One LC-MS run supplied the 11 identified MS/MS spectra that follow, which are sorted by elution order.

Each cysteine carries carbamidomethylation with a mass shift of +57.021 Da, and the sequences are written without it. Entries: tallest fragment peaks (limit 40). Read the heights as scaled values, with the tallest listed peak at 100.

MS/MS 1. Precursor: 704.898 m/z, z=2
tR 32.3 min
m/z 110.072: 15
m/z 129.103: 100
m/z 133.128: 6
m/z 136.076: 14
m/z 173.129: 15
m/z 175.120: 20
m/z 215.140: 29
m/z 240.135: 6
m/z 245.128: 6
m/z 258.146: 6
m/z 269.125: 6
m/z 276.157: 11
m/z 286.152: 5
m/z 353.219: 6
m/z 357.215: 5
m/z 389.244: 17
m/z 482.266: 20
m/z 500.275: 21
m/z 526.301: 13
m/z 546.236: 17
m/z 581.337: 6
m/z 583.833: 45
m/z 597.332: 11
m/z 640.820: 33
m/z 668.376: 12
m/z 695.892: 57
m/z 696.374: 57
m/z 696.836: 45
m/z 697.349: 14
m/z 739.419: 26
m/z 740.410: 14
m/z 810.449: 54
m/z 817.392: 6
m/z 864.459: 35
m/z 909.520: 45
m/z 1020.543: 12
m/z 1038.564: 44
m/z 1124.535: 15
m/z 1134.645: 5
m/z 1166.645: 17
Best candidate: EIKEVAAAAHLEK [99%]
Mods: none
What each peak is:
m/z 276.157: y2
m/z 389.244: y3
m/z 526.301: y4
m/z 597.332: y5
m/z 668.376: y6
m/z 739.419: y7
m/z 810.449: y8
m/z 909.520: y9
m/z 1038.564: y10
m/z 583.833: y11++
m/z 500.275: b4
m/z 1020.543: b10
m/z 129.103: y1-H2O
m/z 258.146: y2-H2O
m/z 353.219: b3-H2O
m/z 482.266: b4-H2O
m/z 581.337: b5-H2O
m/z 215.140: a2
m/z 695.892: p-H2O++
m/z 357.215: internal-KEV
m/z 110.072: H immonium

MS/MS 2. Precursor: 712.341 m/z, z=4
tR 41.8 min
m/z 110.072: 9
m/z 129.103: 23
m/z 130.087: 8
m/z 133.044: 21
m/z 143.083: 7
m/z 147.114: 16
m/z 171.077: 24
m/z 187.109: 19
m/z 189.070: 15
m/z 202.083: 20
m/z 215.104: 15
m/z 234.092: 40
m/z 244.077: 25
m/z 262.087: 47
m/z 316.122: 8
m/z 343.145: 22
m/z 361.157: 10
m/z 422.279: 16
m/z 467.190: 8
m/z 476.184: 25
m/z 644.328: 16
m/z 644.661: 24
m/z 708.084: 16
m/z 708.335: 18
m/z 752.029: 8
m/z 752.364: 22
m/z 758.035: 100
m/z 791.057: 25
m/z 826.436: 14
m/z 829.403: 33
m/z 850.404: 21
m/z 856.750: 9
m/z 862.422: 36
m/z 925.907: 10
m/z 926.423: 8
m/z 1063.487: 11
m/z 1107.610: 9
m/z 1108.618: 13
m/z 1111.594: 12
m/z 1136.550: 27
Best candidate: CTVDVPEDLREACANENAHKDFKK [90%]
Mods: only the fixed ones
What each peak is:
m/z 147.114: y1
m/z 422.279: y3
m/z 644.328: y16+++
m/z 1136.550: y19++
m/z 758.035: y19+++
m/z 791.057: y20+++
m/z 829.403: y21+++
m/z 862.422: y22+++
m/z 262.087: b2
m/z 361.157: b3
m/z 476.184: b4
m/z 129.103: y1-H2O
m/z 130.087: y1-NH3
m/z 244.077: b2-H2O
m/z 343.145: b3-H2O
m/z 133.044: a1
m/z 234.092: a2
m/z 708.084: p-NH3++++
m/z 187.109: internal-VD-CO
m/z 215.104: internal-VD
m/z 110.072: H immonium
m/z 644.661: y16+++ M+1
m/z 708.335: p-NH3++++ M+1

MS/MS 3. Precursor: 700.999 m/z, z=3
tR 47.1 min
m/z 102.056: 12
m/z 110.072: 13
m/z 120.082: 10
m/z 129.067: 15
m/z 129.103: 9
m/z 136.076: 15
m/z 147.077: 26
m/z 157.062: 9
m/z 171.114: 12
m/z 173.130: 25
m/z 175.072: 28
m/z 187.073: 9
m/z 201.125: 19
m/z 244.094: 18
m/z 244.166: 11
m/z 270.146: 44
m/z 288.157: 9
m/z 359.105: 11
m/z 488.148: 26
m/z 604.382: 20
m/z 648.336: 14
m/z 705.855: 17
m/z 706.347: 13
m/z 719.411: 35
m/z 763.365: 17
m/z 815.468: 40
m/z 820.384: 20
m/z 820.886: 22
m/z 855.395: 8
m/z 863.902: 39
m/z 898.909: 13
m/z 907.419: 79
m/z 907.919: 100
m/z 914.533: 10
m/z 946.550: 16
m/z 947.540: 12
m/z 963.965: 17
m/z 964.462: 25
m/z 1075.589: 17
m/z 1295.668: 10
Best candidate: SSLSSNDDGYENIDSLTRK [99%]
Mods: none
What each peak is:
m/z 604.382: y5
m/z 719.411: y6
m/z 1075.589: y9
m/z 1295.668: y11
m/z 648.336: y11++
m/z 705.855: y12++
m/z 763.365: y13++
m/z 820.384: y14++
m/z 863.902: y15++
m/z 907.419: y16++
m/z 963.965: y17++
m/z 175.072: b2
m/z 288.157: b3
m/z 129.103: y1-H2O
m/z 815.468: y7-NH3
m/z 855.395: y15-NH3++
m/z 898.909: y16-NH3++
m/z 157.062: b2-H2O
m/z 270.146: b3-H2O
m/z 147.077: a2
m/z 173.130: internal-SL-CO
m/z 201.125: internal-SL
m/z 244.094: internal-EN
m/z 102.056: E immonium
m/z 136.076: Y immonium
m/z 820.886: y14++ M+1
m/z 907.919: y16++ M+1
m/z 964.462: y17++ M+1

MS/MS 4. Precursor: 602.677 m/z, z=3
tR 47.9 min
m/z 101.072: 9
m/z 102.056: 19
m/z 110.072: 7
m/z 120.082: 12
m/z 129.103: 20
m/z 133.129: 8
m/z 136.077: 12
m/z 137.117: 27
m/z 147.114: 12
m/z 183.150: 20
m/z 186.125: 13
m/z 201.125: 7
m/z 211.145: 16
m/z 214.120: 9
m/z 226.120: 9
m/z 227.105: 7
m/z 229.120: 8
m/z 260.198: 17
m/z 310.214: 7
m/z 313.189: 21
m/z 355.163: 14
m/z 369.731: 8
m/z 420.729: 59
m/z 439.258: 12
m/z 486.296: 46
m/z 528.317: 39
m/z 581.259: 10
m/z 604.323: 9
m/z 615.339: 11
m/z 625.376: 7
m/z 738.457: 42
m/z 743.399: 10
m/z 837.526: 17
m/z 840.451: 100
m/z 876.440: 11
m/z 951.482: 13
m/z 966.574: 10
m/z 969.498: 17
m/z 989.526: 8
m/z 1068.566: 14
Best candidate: TKQAVPIVEPQEPEIK [99%]
Mods: none
What each peak is:
m/z 147.114: y1
m/z 260.198: y2
m/z 486.296: y4
m/z 615.339: y5
m/z 743.399: y6
m/z 840.451: y7
m/z 420.729: y7++
m/z 969.498: y8
m/z 1068.566: y9
m/z 528.317: b5
m/z 625.376: b6
m/z 313.189: b6++
m/z 738.457: b7
m/z 369.731: b7++
m/z 837.526: b8
m/z 966.574: b9
m/z 129.103: y1-H2O
m/z 951.482: y8-H2O
m/z 183.150: internal-PI-CO
m/z 201.125: internal-VE-CO
m/z 211.145: internal-PI
m/z 226.120: internal-PQ
m/z 227.105: internal-EP
m/z 229.120: internal-VE
m/z 310.214: internal-VPI
m/z 355.163: internal-EPQ
m/z 439.258: internal-PIVE
m/z 581.259: internal-PQEPE
m/z 101.072: Q immonium
m/z 102.056: E immonium

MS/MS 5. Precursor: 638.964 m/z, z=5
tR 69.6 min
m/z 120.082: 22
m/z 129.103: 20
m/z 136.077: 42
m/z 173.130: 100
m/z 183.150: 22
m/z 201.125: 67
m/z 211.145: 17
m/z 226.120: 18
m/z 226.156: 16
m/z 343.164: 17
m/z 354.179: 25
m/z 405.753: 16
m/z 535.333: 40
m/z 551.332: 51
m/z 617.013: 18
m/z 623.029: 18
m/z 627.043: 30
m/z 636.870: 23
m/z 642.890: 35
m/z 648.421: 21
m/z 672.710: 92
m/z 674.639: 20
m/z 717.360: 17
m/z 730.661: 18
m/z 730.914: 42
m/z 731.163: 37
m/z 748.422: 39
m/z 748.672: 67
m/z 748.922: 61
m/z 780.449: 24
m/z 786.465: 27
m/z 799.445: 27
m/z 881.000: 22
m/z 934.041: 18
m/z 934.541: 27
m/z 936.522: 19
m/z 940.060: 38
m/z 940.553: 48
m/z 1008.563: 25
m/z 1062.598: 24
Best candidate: SLAPEPKEPLIPASPKAEPIWELPTRAPR [90%]
Mods: none
What each peak is:
m/z 405.753: y7++
m/z 881.000: y15++
m/z 1008.563: y18++
m/z 672.710: y18+++
m/z 780.449: y21+++
m/z 201.125: b2
m/z 1062.598: b10
m/z 636.870: b12++
m/z 173.130: a2

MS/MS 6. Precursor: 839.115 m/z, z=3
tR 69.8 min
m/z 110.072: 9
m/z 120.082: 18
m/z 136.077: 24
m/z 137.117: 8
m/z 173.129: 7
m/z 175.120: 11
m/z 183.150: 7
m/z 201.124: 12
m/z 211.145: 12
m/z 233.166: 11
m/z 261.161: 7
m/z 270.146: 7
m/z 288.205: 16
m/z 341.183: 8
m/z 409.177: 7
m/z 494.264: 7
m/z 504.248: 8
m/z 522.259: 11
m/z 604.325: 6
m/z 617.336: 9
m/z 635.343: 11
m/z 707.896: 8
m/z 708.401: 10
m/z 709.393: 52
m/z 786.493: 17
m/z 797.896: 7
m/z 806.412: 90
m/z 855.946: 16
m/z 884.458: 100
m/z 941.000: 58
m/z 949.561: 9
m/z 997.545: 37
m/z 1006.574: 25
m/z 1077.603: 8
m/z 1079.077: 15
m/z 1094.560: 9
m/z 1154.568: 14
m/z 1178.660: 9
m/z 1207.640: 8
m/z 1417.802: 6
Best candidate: LSSAYLLGVPGSEQPDRAGSLELR [90%]
Mods: none
What each peak is:
m/z 175.120: y1
m/z 288.205: y2
m/z 806.412: y15++
m/z 855.946: y16++
m/z 884.458: y17++
m/z 941.000: y18++
m/z 997.545: y19++
m/z 1079.077: y20++
m/z 201.124: b2
m/z 522.259: b5
m/z 635.343: b6
m/z 797.896: y15-NH3++
m/z 270.146: b3-H2O
m/z 341.183: b4-H2O
m/z 504.248: b5-H2O
m/z 617.336: b6-H2O
m/z 173.129: a2
m/z 494.264: a5
m/z 409.177: internal-SSAY
m/z 136.077: Y immonium

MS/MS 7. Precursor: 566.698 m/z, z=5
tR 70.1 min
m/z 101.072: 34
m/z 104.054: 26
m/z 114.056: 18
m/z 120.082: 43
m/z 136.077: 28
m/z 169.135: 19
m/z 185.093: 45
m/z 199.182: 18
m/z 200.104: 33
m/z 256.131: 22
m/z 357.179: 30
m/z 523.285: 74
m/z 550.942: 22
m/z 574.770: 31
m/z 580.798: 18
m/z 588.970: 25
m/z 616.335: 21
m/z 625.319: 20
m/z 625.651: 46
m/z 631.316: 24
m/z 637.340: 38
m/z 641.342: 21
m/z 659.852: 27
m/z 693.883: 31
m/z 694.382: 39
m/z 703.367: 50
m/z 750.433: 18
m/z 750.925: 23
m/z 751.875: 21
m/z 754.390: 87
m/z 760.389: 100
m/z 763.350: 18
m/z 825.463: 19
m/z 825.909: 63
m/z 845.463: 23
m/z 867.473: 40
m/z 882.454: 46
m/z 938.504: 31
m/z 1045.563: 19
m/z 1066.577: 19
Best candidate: (+42.01)-AAAVRQDLAQLMNSSGSHKDLAGKYR [90%]
Mods: acetylation on the N-terminus
What each peak is:
m/z 616.335: y11++
m/z 659.852: y12++
m/z 703.367: y13++
m/z 760.389: y14++
m/z 825.909: y15++
m/z 550.942: y15+++
m/z 882.454: y16++
m/z 114.056: b1
m/z 185.093: b2
m/z 256.131: b3
m/z 754.390: b7
m/z 867.473: b8
m/z 938.504: b9
m/z 1066.577: b10
m/z 751.875: y14-NH3++
m/z 200.104: internal-AQ
m/z 357.179: internal-QDL
m/z 101.072: Q immonium
m/z 104.054: M immonium
m/z 136.077: Y immonium

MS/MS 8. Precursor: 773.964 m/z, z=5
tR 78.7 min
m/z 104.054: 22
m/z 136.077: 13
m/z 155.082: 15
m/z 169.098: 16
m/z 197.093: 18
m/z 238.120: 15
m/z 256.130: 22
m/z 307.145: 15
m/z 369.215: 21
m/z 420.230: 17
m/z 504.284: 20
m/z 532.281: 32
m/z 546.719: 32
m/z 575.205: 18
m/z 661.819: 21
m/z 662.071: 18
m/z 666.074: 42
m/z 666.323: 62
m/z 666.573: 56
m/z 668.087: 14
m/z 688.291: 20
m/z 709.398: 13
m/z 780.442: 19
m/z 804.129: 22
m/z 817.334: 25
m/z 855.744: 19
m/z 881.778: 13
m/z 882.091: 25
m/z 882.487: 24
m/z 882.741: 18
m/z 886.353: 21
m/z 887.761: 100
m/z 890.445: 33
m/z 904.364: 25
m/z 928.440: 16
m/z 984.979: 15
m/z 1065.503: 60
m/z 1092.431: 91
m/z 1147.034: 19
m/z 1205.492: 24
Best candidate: CHNYLESMGLPGTLYPVIKEETNHSEMAEDLCK [90%]
Mods: only the fixed ones
What each peak is:
m/z 307.145: y2
m/z 420.230: y3
m/z 1065.503: y18++
m/z 1147.034: y19++
m/z 887.761: y23+++
m/z 575.205: b4
m/z 688.291: b5
m/z 817.334: b6
m/z 904.364: b7
m/z 1092.431: b9
m/z 546.719: b9++
m/z 886.353: b7-H2O
m/z 155.082: internal-PG
m/z 238.120: internal-PGT-H2O
m/z 256.130: internal-PGT
m/z 369.215: internal-LPGT
m/z 532.281: internal-PGTLY
m/z 104.054: M immonium
m/z 136.077: Y immonium

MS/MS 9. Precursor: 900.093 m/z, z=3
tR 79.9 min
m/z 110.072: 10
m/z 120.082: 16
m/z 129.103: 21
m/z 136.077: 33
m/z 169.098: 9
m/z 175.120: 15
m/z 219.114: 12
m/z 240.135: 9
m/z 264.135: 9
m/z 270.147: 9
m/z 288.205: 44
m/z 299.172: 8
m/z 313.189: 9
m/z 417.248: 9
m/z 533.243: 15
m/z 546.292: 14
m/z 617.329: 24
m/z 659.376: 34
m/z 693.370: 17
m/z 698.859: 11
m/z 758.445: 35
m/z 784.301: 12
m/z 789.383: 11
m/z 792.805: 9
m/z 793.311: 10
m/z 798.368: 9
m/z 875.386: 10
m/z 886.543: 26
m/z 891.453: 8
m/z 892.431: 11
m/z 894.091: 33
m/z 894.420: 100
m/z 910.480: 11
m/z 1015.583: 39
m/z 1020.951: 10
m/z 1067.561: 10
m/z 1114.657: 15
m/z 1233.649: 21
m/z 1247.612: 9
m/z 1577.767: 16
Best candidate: QYSDRLECCENEVEKVIEEIR [99%]
Mods: only the fixed ones
What each peak is:
m/z 175.120: y1
m/z 288.205: y2
m/z 417.248: y3
m/z 546.292: y4
m/z 659.376: y5
m/z 758.445: y6
m/z 886.543: y7
m/z 1015.583: y8
m/z 1114.657: y9
m/z 792.805: b12++
m/z 784.301: b12-NH3++
m/z 264.135: a2
m/z 894.091: p-H2O+++
m/z 894.420: p-NH3+++
m/z 136.077: Y immonium
m/z 793.311: b12++ M+1

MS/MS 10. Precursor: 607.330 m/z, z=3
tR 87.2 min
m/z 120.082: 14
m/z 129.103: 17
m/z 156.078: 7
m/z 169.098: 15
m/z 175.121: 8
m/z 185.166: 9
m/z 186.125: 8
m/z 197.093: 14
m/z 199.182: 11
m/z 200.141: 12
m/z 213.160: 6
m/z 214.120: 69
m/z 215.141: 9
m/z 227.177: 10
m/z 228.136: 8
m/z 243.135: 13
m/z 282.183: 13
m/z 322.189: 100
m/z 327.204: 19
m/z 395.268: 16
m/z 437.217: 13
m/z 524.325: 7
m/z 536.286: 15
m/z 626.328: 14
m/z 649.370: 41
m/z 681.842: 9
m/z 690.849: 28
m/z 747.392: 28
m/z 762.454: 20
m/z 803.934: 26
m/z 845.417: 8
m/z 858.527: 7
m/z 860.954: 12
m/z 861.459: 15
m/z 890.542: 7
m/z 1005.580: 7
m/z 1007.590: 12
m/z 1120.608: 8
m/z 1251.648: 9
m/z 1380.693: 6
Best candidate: VNLLEMDDKILVDFR [99%]
Mods: none
What each peak is:
m/z 175.121: y1
m/z 322.189: y2
m/z 437.217: y3
m/z 536.286: y4
m/z 649.370: y5
m/z 762.454: y6
m/z 1005.580: y8
m/z 1120.608: y9
m/z 1251.648: y10
m/z 626.328: y10++
m/z 1380.693: y11
m/z 690.849: y11++
m/z 747.392: y12++
m/z 803.934: y13++
m/z 860.954: y14++
m/z 214.120: b2
m/z 327.204: b3
m/z 681.842: y11-H2O++
m/z 197.093: b2-NH3
m/z 186.125: a2
m/z 185.166: internal-LV-CO
m/z 199.182: internal-LL-CO
m/z 200.141: internal-NL-CO
m/z 213.160: internal-LV
m/z 215.141: internal-LE-CO
m/z 227.177: internal-LL
m/z 228.136: internal-NL
m/z 243.135: internal-LE
m/z 120.082: F immonium
m/z 861.459: y14++ M+1

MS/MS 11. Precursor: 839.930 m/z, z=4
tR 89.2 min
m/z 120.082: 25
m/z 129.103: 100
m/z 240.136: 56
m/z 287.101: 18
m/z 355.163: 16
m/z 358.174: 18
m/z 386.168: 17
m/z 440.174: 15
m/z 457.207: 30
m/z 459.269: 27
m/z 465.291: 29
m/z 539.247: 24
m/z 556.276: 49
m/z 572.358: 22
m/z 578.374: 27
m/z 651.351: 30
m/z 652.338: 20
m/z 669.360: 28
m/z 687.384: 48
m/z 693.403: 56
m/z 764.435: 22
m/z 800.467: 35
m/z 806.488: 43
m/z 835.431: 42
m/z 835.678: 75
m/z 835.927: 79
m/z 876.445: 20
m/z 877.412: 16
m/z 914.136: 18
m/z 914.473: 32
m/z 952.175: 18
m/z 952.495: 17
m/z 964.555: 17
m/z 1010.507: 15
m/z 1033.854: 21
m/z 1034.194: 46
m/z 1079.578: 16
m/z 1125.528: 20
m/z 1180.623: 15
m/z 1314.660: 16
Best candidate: EKDMLLAEAFSLKQQLEEKDMDIAGFTQK [90%]
Mods: none
What each peak is:
m/z 651.351: y6
m/z 764.435: y7
m/z 1010.507: y9
m/z 1125.528: y10
m/z 876.445: y23+++
m/z 914.136: y24+++
m/z 1033.854: y27+++
m/z 129.103: y1-H2O
m/z 240.136: b2-H2O
m/z 355.163: b3-H2O
m/z 835.431: p-H2O++++
m/z 835.678: p-NH3++++
m/z 120.082: F immonium
m/z 835.927: p-NH3++++ M+1
m/z 914.473: y24+++ M+1
m/z 1034.194: y27+++ M+1
Probable second peptide in the scan: GDNVAVIGEIDEETDSALDLGNIR, 3+, precursor 839.08. Ions: b3 287.101, b4 386.168, b5 457.207, y4 459.269, b6 556.276, y5 572.358, b7 669.360, y6 687.384, y7 800.467

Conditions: Taxon: Homo sapiens. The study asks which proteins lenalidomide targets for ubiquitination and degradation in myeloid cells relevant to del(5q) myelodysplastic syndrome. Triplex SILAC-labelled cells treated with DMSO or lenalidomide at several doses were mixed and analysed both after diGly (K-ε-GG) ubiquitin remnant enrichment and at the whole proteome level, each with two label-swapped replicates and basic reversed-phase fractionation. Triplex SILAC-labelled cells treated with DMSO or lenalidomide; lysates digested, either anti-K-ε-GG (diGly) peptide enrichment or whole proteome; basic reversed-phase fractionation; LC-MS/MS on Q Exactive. Experimental condition: extract: whole proteome; method: triplex SILAC (light/medium/heavy), basic reversed-phase fractionation, Q Exactive; silac mix: light DMSO, medium lenalidomide 1 uM, heavy lenalidomide 10 uM; fraction: 16. Cleavage enzyme: trypsin. Method used for fragmentation: HCD.